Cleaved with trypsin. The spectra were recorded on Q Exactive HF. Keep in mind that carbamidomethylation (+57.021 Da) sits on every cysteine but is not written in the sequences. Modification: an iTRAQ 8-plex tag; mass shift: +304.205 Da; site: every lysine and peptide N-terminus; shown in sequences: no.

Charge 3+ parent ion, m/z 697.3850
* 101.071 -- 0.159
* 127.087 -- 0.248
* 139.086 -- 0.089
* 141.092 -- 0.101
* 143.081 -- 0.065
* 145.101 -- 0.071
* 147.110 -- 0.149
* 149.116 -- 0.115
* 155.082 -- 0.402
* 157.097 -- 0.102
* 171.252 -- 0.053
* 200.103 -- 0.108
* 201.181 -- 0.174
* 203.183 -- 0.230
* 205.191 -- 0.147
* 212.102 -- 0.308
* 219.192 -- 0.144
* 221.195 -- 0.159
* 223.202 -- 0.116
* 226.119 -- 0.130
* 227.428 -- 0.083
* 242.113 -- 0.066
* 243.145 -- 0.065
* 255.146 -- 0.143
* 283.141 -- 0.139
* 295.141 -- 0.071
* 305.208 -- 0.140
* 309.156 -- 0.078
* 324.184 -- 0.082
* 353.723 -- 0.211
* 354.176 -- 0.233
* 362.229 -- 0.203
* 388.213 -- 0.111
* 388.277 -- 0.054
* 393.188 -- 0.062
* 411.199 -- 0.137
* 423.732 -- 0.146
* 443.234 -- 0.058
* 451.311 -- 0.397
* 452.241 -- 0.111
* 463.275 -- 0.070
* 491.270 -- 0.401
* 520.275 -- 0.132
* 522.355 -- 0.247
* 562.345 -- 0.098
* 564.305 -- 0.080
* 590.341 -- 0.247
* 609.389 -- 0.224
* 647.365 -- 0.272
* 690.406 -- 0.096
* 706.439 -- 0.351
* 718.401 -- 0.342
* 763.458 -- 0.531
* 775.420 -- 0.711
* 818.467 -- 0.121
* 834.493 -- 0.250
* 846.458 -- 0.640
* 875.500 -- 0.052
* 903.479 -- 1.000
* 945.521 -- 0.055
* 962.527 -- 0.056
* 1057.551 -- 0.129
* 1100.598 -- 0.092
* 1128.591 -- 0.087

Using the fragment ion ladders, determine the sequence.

The neutral mass is 2089.133 Da for the 3+ precursor at m/z 697.3850.

With water plus a proton (19.018) as the starting point, the y ladder from the C-terminus reads:
y1 451.311: +432.293 = K(+304.21)
y2 522.355: +71.044 = A
y3 609.389: +87.034 = S
y4 706.439: +97.050 = P
y5 763.458: +57.019 = G
y6 834.493: +71.035 = A
Mass difference, last y ion to MH+: 1255.65 = an open gap

From the N-terminus, the b series, with one proton (1.007) as its origin:
b1 362.229: +361.222 = G with the terminal +304.21
b2 491.270: +129.041 = E
b3 590.341: +99.071 = V
b4 647.365: +57.024 = G
b5 718.401: +71.036 = A
b6 775.420: +57.019 = G
b7 846.458: +71.038 = A
b8 903.479: +57.021 = G
b10 1057.551: +154.072 = tentatively G + P, order unknown
b11 1128.591: +71.040 = A

Joining the ladders at b 1128.591 and y 834.493: 128.06 = Q

The steps fix GEVGAGAG[gap 154.072]AQAGPSAK, where a mass stands for residues that they leave open.

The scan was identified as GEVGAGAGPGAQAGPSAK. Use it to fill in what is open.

154.072 = PG (calculated 154.074)
The peptide's calculated mass is 2089.138 Da.

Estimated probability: 0.99
Fragment ions: Imm-Q 101.071, GP-CO internal 127.087, GP internal 155.082, VG internal 157.097, AQ internal 200.103, GPG internal 212.102, AGP internal 226.119, GPS internal 242.113, GAGP internal 283.141, y4^2 353.723, PGAQ internal 354.176, b1 362.229, y1 451.311, a2 463.275, b2 491.270, y2 522.355, a3 562.345, b3 590.341, y3 609.389, b4 647.365, a5 690.406, y4 706.439, b5 718.401, y5 763.458, b6 775.420, a7 818.467, y6 834.493, b7 846.458, b8 903.479, y7-NH3 945.521, b10 1057.551, a11 1100.598, b11 1128.591